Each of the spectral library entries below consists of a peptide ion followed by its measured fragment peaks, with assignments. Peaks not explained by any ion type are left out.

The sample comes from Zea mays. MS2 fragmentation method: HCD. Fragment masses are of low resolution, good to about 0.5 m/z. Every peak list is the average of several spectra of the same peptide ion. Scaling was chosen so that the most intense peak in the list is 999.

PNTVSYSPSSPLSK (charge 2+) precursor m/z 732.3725
m=136.06 h=80 = Y immonium
m=147.14 h=87 = y1
m=184.12 h=103 = a2
m=212.15 h=554 = b2
m=216.11 h=113 = y2-H2O
m=234.20 h=189 = y2
m=295.14 h=394 = b3-H2O
m=313.21 h=587 = b3
m=349.27 h=71 = y7-H2O(2+)
m=384.23 h=121 = a4
m=394.28 h=185 = b4-H2O
m=412.36 h=114 = b4
m=426.31 h=73 = y4-H2O
m=444.36 h=577 = y4
m=445.42 h=99 = y4 13C
m=481.36 h=72 = b5-H2O
m=482.38 h=84 = b5-NH3
m=499.42 h=58 = b5
m=531.42 h=132 = y5
m=618.44 h=80 = y6
m=644.47 h=61 = b6-H2O
m=697.48 h=57 = y7-H2O
m=715.48 h=737 = y7
m=716.49 h=153 = y7 13C
m=723.66 h=154 = p-H2O(2+)
m=784.59 h=59 = y8-H2O
m=802.53 h=476 = y8
m=803.67 h=147 = y8 13C
m=965.56 h=324 = y9
m=966.56 h=111 = y9 13C
m=1034.68 h=72 = y10-H2O
m=1052.59 h=999 = y10
m=1053.61 h=337 = y10 13C
m=1151.60 h=237 = y11
m=1152.65 h=105 = y11 13C
m=1252.71 h=261 = y12
m=1253.73 h=118 = y12 13C
m=1366.75 h=79 = y13
P(correct): 99%

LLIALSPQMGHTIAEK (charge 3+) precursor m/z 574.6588
m=129.02 h=125 = y1-H2O
m=130.06 h=128 = y1-NH3
m=147.03 h=123 = y1
m=199.16 h=999 = a2
m=227.13 h=498 = b2
m=258.17 h=90 = y2-H2O
m=276.13 h=74 = y2
m=340.21 h=57 = b3
m=347.17 h=185 = y3
m=460.27 h=82 = y4
m=547.35 h=70 = y10-H2O(2+)
m=556.47 h=659 = y10(2+)
m=561.33 h=118 = y5
m=590.70 h=68 = y11-H2O(2+)
m=599.85 h=280 = y11(2+)
m=656.55 h=87 = y12(2+)
m=692.10 h=133 = y13(2+)
m=748.52 h=71 = y14(2+)
m=755.46 h=139 = y7
m=756.47 h=62 = y7 13C
m=886.52 h=200 = y8
m=887.44 h=70 = y8 13C
m=1111.58 h=291 = y10
m=1112.66 h=101 = y10 13C
m=1198.63 h=79 = y11
P(correct): 99%

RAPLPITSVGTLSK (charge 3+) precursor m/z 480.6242
m=147.12 h=38 = y1
m=200.17 h=37 = a2
m=211.17 h=35 = b2-NH3
m=228.19 h=86 = b2
m=234.20 h=110 = y2
m=325.24 h=39 = b3
m=347.26 h=57 = y3
m=375.36 h=21 = b7(2+)
m=438.38 h=999 = b4
m=439.34 h=235 = b4 13C
m=448.36 h=33 = y4
m=487.44 h=38 = y5-H2O
m=505.39 h=181 = y5
m=506.33 h=55 = y5 13C
m=604.46 h=85 = y6
m=605.42 h=29 = y6 13C
m=620.51 h=124 = a6
m=648.51 h=141 = b6
m=649.52 h=52 = b6 13C
m=691.47 h=131 = y7
m=692.46 h=45 = y7 13C
m=731.57 h=26 = b7-H2O
m=774.54 h=30 = y8-H2O
m=775.58 h=16 = y8-H2O 13C
m=792.54 h=207 = y8
m=793.54 h=89 = y8 13C
m=818.59 h=47 = b8-H2O
m=819.61 h=23 = b8-H2O 13C
m=836.56 h=18 = b8
m=905.65 h=24 = y9
P(correct): 99%

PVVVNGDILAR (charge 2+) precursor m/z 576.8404
m=157.02 h=62 = y1-H2O
m=169.04 h=999 = a2
m=175.05 h=169 = y1
m=197.08 h=950 = b2
m=228.11 h=40 = y2-H2O
m=246.10 h=53 = y2
m=296.10 h=437 = b3
m=342.15 h=37 = y3-NH3
m=359.17 h=77 = y3
m=367.12 h=45 = a4
m=395.22 h=67 = b4
m=472.22 h=267 = y4
m=473.25 h=69 = y4 13C
m=570.33 h=40 = y5-NH3
m=587.38 h=59 = y5
m=644.33 h=199 = y6
m=645.29 h=64 = y6 13C
m=741.43 h=63 = y7-NH3
m=758.37 h=609 = y7
m=759.37 h=206 = y7 13C
m=840.47 h=53 = y8-NH3
m=857.44 h=674 = y8
m=858.43 h=341 = y8 13C
m=939.45 h=57 = y9-NH3
m=956.52 h=918 = y9
m=957.52 h=516 = y9 13C
m=1055.48 h=183 = y10
m=1056.54 h=110 = y10 13C
P(correct): 99%

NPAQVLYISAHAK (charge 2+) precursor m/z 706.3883
m=147.21 h=99 = y1
m=184.21 h=107 = a2
m=195.10 h=255 = b2-NH3
m=200.18 h=200 = y2-H2O
m=212.14 h=505 = b2
m=218.14 h=131 = y2
m=265.21 h=212 = b3-H2O
m=266.13 h=342 = b3-NH3
m=283.20 h=373 = b3
m=355.25 h=239 = y3
m=394.21 h=202 = b4-NH3
m=408.25 h=88 = y4-H2O
m=411.25 h=419 = b4
m=426.37 h=174 = y4
m=493.33 h=197 = b5-NH3
m=510.30 h=237 = b5
m=513.34 h=343 = y5
m=514.45 h=78 = y5 13C
m=626.49 h=341 = y6
m=627.45 h=100 = y6 13C
m=649.41 h=103 = y12(2+)
m=697.48 h=106 = p-H2O(2+)
m=789.51 h=578 = y7
m=790.48 h=201 = y7 13C
m=902.61 h=999 = y8
m=903.66 h=329 = y8 13C
m=983.67 h=82 = y9-H2O
m=1001.58 h=535 = y9
m=1002.71 h=239 = y9 13C
m=1112.68 h=182 = y10-NH3
m=1129.70 h=448 = y10
m=1130.66 h=221 = y10 13C
m=1200.73 h=213 = y11
P(correct): 99%